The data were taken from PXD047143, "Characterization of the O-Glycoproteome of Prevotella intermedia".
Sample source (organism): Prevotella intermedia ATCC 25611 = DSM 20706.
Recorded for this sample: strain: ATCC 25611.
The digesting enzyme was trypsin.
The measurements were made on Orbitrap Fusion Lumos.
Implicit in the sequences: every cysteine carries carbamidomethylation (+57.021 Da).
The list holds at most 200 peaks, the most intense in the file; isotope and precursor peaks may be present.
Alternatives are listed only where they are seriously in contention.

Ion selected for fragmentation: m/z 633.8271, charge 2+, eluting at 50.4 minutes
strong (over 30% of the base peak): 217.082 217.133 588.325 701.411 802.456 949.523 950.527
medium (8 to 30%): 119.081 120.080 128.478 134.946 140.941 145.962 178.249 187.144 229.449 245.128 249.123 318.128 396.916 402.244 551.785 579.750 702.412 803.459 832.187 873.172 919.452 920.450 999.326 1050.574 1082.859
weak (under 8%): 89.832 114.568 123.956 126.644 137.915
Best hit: TDTFTLWNLR
How sure: 50%
Also possible: TDTFTLWNIR - 50%
These differ only by I and L, which have the same mass.
Ion assignments (first sequence):
F immonium: 120.080
b2: 217.082
TF internal: 249.123
b3: 318.128
y3: 402.244
y4: 588.325
y5: 701.411
y5 M+1: 702.412
y6: 802.456
y6 M+1: 803.459
y7: 949.523
y7 M+1: 950.527
y8: 1050.574